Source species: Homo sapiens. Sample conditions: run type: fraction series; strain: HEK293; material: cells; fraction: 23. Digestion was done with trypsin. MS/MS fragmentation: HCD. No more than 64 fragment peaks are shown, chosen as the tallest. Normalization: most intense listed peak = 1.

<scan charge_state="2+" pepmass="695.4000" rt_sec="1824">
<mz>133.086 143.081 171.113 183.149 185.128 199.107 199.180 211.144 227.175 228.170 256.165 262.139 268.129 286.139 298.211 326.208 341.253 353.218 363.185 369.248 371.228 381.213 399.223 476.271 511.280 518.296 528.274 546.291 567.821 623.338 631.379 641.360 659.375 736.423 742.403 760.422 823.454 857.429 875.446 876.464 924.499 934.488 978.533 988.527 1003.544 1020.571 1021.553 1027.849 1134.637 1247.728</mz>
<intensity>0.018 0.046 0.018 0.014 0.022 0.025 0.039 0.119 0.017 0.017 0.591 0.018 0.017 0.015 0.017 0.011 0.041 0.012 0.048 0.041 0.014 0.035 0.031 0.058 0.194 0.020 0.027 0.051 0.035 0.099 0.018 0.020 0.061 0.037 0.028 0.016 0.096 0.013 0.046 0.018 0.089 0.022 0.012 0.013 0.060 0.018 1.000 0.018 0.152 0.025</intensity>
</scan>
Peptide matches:
  AAILPTSIFLTN(deam)K, near certain, 99%
Modified residues: deamidation on N12; Explained intensity: 89%; Backbone bonds with an ion: 10 of 12; Species: Homo sapiens; Residues the ladder does not order: N12-K13
Explained peaks: 1021.553 [y9], 256.165 [b3], 511.280 [y9++], 1134.637 [y10], 211.144 [internal LP], 623.338 [y5], 823.454 [y7], 924.499 [y8], 659.375 [internal PTSIFL], 1003.544 [y9-H2O], 476.271 [y4], 546.291 [internal PTSIF], 363.185 [y3], 143.081 [b2], 369.248 [b4], 341.253 [a4], 199.180 [internal IL-CO], 736.423 [y6], 567.821 [y10++], 399.223 [internal LPTS], 1247.728 [y11], 199.107 [internal PT], 185.128 [internal AI], 171.113 [internal PT-CO], 262.139 [y2], 227.175 [internal IL], 268.129 [internal PTS-H2O], 298.211 [internal AIL], 228.170 [a3], 286.139 [internal PTS], 183.149 [internal LP-CO]